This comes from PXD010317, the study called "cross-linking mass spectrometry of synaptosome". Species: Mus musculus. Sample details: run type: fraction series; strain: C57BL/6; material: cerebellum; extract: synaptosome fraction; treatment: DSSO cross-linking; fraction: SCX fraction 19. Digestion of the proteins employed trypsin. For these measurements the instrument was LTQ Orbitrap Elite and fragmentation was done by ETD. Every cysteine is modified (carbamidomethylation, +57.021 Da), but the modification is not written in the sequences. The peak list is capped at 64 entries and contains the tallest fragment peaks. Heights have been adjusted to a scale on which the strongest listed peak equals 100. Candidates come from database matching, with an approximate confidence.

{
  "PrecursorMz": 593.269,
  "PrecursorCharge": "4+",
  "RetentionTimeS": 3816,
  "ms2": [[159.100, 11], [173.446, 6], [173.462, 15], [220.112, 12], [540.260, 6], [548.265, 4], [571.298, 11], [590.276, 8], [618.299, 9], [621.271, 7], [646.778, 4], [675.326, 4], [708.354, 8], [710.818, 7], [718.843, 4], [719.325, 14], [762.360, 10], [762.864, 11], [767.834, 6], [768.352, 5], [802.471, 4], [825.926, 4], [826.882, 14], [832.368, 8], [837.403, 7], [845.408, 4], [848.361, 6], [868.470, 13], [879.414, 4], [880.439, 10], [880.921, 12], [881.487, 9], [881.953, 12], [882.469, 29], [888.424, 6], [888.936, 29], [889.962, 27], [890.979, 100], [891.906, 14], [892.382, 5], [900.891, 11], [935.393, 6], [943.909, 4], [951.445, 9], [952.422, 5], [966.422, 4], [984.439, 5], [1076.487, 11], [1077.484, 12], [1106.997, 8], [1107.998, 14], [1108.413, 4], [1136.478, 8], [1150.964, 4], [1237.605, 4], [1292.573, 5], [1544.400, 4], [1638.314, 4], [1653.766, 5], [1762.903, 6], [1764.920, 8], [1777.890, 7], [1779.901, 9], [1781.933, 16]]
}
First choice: MASPWEESSNRQNEHEVSPR (confident, 99%)
Elemental formula: C97H148N32O36S
Theoretical neutral mass: 2369.0455 Da
Bond coverage: 14 of 19
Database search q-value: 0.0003
Taxon: Mus musculus
Precursor neutral mass: 2369.047 Da
Residues the ladder does not order: M1-A2, S3-P4, E16-P19
Annotation: 159.100 z1; 571.298 z5; 708.354 z6; 837.403 z7; 951.445 z8; 540.260 z9^2; 618.299 z10^2; 675.326 z11^2; 718.843 z12^2; 762.360 z13^2; 826.882 z14^2; 984.439 z16^2; 1076.487 z18^2; 220.112 c2; 590.276 c5; 719.325 c6; 848.361 c7; 935.393 c8; 1136.478 c10; 1292.573 c11; 710.818 c12^2; 767.834 c13^2; 832.368 c14^2; 900.891 c15^2; 1106.997 c19^2; 1653.766 z14+H; 762.864 z13^2 13C